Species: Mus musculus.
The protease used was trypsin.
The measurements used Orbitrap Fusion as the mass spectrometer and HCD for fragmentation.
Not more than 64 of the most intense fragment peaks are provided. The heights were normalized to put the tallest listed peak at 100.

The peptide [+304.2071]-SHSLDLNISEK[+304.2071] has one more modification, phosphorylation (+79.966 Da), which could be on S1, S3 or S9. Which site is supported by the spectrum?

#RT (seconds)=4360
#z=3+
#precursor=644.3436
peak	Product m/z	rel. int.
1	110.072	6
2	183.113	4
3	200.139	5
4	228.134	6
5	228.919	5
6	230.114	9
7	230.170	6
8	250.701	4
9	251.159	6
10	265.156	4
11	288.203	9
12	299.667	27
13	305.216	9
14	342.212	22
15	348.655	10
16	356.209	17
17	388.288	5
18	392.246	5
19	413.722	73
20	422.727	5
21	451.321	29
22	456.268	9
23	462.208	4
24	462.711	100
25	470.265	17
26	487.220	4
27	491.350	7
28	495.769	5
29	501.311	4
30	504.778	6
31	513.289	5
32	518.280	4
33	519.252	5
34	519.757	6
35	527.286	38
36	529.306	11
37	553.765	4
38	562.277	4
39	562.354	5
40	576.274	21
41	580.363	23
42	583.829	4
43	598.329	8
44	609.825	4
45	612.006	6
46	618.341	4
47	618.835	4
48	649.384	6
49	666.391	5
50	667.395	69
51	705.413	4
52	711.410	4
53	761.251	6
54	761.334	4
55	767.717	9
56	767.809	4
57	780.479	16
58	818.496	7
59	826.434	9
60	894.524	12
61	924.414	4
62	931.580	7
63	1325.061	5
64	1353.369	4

Putting the modification on S3 matches b2 2+ at 265.156, b1 at 392.246 and b2 at 529.306; putting it on S1 does not. The evidence from b5 2+ at 462.711, b7 2+ at 576.274 and y3 at 667.395 fits S3 and not S9. The modification is placed on S3, which gives [+304.2071]-SHS[+79.9663]LDLNISEK[+304.2071].

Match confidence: 0.99
Assignments: 451.321 is y1, 580.363 is y2, 667.395 is y3, 780.479 is y4, 894.524 is y5, 392.246 is b1, 529.306 is b2, 265.156 is b2 2+, 348.655 is b3 2+, 924.414 is b5, 462.711 is b5 2+, 519.252 is b6 2+, 576.274 is b7 2+, 562.354 is y2-H2O, 649.384 is y3-H2O, 598.329 is b3-H3PO4, 299.667 is b3-H3PO4 2+, 711.410 is b4-H3PO4, 356.209 is b4-H3PO4 2+, 826.434 is b5-H3PO4, 413.722 is b5-H3PO4 2+, 470.265 is b6-H3PO4 2+, 527.286 is b7-H3PO4 2+, 583.829 is b8-H3PO4 2+, 501.311 is a2, 200.139 is int. LN-CO, 228.134 is int. LN, 110.072 is imm H, 305.216 is whole tag